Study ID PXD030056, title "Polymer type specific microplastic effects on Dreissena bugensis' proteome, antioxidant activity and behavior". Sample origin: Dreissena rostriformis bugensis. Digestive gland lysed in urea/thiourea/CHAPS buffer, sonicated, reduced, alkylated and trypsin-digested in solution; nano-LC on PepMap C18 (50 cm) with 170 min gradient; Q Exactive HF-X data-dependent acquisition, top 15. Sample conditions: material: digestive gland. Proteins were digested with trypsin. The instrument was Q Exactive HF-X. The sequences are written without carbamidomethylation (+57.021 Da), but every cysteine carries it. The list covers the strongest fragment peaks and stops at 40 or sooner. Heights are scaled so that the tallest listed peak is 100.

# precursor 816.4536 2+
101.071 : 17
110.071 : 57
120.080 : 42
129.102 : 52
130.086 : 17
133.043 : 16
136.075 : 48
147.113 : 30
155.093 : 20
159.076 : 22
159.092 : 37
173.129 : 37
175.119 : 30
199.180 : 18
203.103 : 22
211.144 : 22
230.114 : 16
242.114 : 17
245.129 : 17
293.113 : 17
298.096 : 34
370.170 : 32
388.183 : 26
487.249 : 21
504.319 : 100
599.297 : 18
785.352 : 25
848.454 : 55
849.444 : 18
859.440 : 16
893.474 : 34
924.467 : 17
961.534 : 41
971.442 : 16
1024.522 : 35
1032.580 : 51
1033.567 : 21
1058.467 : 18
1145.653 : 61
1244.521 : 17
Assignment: TGTQVLAISQEPFLK
Estimated confidence: 0.99
Formula: C74H122N18O23
Calculated mass: 1630.8930 Da
Mass error: -0.2 ppm
Share of listed intensity explained: 51%
Bonds covered: 8 of 14
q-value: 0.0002
Precursor neutral mass: 1630.893 Da
Labelled peaks: 101.07: immonium Q, 120.08: immonium F, 129.10: y_1-H2O, 130.09: y_1-NH3, 147.11: y_1, 159.08: b_2, 230.11: internal TQ, 242.11: b_3-H2O, 245.13: internal PF, 370.17: b_4-H2O, 388.18: b_4, 487.25: b_5, 504.32: y_4, 848.45: y_7, 961.53: y_8, 1032.58: y_9, 1145.65: y_10